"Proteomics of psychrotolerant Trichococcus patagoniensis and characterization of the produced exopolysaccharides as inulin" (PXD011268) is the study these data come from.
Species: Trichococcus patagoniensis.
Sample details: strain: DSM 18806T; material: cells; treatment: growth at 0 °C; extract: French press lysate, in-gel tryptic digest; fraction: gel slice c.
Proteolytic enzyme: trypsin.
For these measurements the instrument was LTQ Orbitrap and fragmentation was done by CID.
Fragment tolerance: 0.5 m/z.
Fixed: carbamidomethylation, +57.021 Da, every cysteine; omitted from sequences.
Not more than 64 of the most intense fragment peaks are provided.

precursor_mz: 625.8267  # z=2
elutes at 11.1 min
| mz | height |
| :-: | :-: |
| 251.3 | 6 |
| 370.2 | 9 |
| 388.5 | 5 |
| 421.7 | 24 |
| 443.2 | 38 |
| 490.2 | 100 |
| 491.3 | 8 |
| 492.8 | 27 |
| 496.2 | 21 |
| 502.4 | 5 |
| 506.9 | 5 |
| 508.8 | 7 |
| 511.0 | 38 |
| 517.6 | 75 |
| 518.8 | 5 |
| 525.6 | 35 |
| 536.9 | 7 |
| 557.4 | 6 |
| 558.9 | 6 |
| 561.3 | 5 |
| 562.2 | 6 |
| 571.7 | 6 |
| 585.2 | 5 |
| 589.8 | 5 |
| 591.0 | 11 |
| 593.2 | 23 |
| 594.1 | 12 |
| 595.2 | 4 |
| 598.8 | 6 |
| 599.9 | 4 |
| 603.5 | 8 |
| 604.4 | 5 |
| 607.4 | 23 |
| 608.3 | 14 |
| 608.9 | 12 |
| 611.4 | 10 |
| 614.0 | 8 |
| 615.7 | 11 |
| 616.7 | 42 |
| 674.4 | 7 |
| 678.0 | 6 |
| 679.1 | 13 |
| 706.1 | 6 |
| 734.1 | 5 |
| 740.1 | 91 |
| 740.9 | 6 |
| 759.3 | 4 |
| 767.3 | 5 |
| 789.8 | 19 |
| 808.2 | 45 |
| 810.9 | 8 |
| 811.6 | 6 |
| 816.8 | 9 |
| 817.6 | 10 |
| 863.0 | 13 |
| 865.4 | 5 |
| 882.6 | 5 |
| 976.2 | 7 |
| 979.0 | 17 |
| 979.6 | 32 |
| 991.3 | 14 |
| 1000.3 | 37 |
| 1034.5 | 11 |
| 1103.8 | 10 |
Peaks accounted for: 1000.3 y8+, 734.1 b6+, 991.3 b8+ +QE, 496.2 b8++, 759.3 y6-NH3+, 370.2 b3-H2O+, 585.2 b5-H2O+, 616.7 prec-H2O++
Top hit: HIHSQMQEIK
Confidence in the match: very likely, 95%
Other candidates: none found
Modifications: none; Intensity explained: 13%; Bond coverage: 3 of 9; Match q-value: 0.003; Protein's organism: Trichococcus patagoniensis; Measured neutral mass: 1249.639 Da